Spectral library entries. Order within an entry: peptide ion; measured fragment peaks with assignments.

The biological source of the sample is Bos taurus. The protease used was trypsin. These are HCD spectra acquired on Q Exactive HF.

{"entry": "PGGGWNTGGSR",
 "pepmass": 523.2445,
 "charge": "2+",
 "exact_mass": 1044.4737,
 "mz_values": [141.102, 147.113, 155.081, 158.093, 159.092, 162.091, 169.097, 175.119, 185.165, 187.107, 207.113, 212.103, 213.160, 215.102, 215.140, 217.095, 235.108, 242.186, 243.134, 269.124, 272.172, 275.208, 304.118, 315.128, 315.202, 318.093, 322.190, 358.155, 376.196, 388.292, 408.707, 427.212, 429.127, 447.137, 468.259, 474.259, 477.243, 498.267, 514.738, 542.206, 560.218, 570.337, 571.336, 574.260, 590.349, 591.286, 627.306, 652.335, 698.353, 705.377, 714.381, 724.320, 768.300, 769.313, 777.363, 812.395, 816.408, 834.419, 835.400, 891.407, 899.415, 933.403, 947.504, 948.427],
 "intensity_values": [40, 117, 196, 56, 68, 32, 32, 143, 999, 59, 62, 102, 324, 37, 78, 157, 40, 34, 68, 118, 176, 110, 55, 40, 133, 36, 78, 31, 119, 110, 39, 88, 53, 62, 35, 94, 107, 306, 34, 32, 71, 48, 55, 34, 135, 222, 67, 61, 78, 262, 33, 35, 41, 91, 79, 87, 190, 942, 38, 210, 58, 46, 271, 523],
 "assignment": ["", "", "b2", "y1-NH3", "imm(W)", "", "", "y1", "", "", "", "b3", "", "", "", "", "", "", "", "b4", "", "", "", "", "", "", "", "", "y4", "", "", "", "", "", "", "", "y5", "", "", "", "", "", "", "y6-NH3", "", "y6", "", "", "", "", "", "", "", "", "y7", "", "", "", "", "y9", "", "", "", "y10"]}
Posterior probability: 99%

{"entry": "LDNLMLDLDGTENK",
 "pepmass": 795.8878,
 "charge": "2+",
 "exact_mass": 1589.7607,
 "mz_values": [147.112, 169.096, 175.119, 183.112, 186.124, 200.139, 201.124, 214.119, 217.137, 226.120, 228.135, 229.118, 230.077, 232.140, 245.131, 261.156, 272.171, 298.140, 304.124, 315.166, 318.183, 325.149, 343.161, 359.176, 371.155, 372.189, 381.177, 390.202, 393.213, 410.244, 411.223, 428.251, 438.234, 456.247, 457.173, 458.309, 473.246, 474.201, 491.247, 494.260, 511.285, 530.257, 542.261, 548.267, 559.294, 570.254, 587.286, 588.282, 663.294, 683.337, 692.799, 700.369, 714.379, 776.374, 873.383, 891.406, 959.441, 986.459, 1004.489, 1017.483, 1131.534, 1135.530, 1248.611, 1362.646],
 "intensity_values": [51, 46, 57, 98, 159, 239, 117, 49, 58, 45, 137, 302, 95, 35, 70, 170, 36, 38, 122, 76, 36, 80, 999, 94, 62, 52, 99, 91, 79, 45, 81, 338, 43, 260, 64, 37, 41, 126, 55, 152, 70, 40, 56, 410, 56, 132, 148, 58, 234, 45, 35, 41, 74, 258, 49, 573, 37, 44, 829, 40, 49, 691, 93, 71],
 "assignment": ["y1", "", "", "", "", "internal NL-CO", "a2", "", "internal LM-CO", "", "internal NL", "b2", "internal DN", "", "internal LM", "y2", "", "", "", "a3", "", "b3-H2O", "b3", "internal NLM", "", "y3-H2O", "", "y3", "", "", "", "a4", "b4-H2O", "b4", "", "", "internal LMLD", "internal DNLM", "y4", "", "", "y5-H2O", "", "y5", "a5", "b5-NH3", "b5", "", "y6", "b6-NH3", "", "b6", "", "y7", "", "y8", "", "", "y9", "", "", "y10", "y11", "y12"]}
Posterior probability: 99%